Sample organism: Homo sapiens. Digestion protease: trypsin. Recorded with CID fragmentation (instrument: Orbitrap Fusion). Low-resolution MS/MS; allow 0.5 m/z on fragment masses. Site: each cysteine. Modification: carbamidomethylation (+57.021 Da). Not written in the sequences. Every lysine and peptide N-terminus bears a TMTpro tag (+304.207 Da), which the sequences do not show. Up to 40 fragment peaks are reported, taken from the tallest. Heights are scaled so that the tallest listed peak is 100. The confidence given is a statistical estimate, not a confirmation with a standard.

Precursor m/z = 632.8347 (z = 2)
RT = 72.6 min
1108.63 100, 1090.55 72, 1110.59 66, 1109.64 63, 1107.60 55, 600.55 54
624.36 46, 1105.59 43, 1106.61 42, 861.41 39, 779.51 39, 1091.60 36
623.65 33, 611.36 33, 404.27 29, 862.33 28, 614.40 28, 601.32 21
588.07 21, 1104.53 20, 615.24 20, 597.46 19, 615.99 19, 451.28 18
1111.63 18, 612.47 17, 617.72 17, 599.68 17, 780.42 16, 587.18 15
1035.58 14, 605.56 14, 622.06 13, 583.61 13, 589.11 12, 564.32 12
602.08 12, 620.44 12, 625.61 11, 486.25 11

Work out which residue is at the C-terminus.
Arginine [R].

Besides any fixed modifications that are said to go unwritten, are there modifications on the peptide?
Negative.

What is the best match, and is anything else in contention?
VCTNPVDR
Assignment confidence: good

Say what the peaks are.
404.27 [b1]; 486.25 [y4]; 564.32 [b2]; 623.65 [precursor-H2O 2+]; 779.51 [b4]; 780.42 [b4 iso1]; 861.41 [y7]; 862.33 [y7 iso1]; 1090.55 [b7]; 1091.60 [b7 iso1]

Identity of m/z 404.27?
m/z 404.27 is assigned as b1, that is, the first residue (V), charge 1+.

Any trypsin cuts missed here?
None present.

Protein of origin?
General transcription factor 3C polypeptide 5 (GTF3C5, Q9Y5Q8), residues 241 to 248.